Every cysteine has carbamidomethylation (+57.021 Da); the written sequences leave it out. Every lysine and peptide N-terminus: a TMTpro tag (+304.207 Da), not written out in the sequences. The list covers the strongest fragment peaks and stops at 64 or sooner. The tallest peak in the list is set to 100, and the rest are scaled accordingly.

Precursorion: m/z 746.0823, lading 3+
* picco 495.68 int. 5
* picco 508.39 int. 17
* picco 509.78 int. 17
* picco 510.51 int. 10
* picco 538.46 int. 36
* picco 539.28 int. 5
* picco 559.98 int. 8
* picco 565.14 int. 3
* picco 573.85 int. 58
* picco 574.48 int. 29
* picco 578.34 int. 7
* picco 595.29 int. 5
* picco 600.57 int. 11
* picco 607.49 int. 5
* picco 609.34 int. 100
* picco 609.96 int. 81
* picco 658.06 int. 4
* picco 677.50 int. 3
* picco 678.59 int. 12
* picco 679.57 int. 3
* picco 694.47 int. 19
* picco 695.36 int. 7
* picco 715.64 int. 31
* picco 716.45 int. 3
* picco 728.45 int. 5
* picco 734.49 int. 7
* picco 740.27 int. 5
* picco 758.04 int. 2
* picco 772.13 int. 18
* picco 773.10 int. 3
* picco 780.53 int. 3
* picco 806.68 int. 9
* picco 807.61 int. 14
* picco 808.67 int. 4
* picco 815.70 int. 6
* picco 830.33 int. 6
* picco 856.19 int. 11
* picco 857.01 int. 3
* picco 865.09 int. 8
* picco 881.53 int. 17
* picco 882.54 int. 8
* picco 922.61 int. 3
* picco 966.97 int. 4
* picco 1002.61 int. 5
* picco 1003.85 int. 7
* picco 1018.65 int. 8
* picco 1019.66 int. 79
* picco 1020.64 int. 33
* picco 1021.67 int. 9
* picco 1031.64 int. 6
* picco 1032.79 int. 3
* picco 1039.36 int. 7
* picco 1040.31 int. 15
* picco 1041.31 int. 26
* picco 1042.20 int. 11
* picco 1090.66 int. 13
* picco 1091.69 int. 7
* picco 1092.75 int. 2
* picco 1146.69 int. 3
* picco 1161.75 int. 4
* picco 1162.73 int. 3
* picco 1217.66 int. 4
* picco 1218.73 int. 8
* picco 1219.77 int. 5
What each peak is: none
Matches: none found
Precursor neutral mass: 2235.225 Da

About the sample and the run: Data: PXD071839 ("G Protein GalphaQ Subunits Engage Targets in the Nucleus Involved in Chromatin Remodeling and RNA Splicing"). The sample was prepared from Homo sapiens. Conditions of this sample: strain: HEK293A; material: cells; extract: streptavidin pulldown of biotinylated proteins; multiplexed conditions: Galphaq(Q209L)-TurboID, Galphaq(wild type)-TurboID, TurboID-CaaX control. Proteins were proteolysed with trypsin. MS/MS on Orbitrap Fusion, fragmentation by CID. Fragment tolerance: 0.5 m/z.